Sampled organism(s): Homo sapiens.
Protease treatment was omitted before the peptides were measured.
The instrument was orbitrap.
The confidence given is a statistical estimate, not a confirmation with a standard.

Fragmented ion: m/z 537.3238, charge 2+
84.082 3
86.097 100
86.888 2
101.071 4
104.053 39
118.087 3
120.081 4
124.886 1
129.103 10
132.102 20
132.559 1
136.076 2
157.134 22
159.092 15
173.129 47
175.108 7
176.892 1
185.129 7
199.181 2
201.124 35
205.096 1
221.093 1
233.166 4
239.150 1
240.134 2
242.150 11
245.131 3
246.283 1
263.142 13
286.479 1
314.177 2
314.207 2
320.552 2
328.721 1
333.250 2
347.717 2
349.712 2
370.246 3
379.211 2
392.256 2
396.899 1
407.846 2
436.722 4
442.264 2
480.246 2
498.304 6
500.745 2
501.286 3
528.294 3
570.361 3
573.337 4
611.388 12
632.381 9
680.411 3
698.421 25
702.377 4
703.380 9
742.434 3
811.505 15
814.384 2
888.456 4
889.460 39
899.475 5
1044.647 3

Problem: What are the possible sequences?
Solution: SLLQKQIML - 0.99

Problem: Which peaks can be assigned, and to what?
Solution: {"132.102": "y1", "263.142": "y2", "632.381": "y5", "201.124": "b2", "314.207": "b3", "442.264": "b4", "570.361": "b5", "698.421": "b6", "349.712": "b6²⁺", "811.505": "b7", "245.131": "y2-H2O", "680.411": "b6-H2O", "173.129": "a2", "242.150": "internal-LQ", "370.246": "internal-LQK", "498.304": "internal-LQKQ", "501.286": "internal-KQIM", "84.082": "Imm-K-NH3", "86.097": "Imm-L/I", "101.071": "Imm-Q", "104.053": "Imm-M"}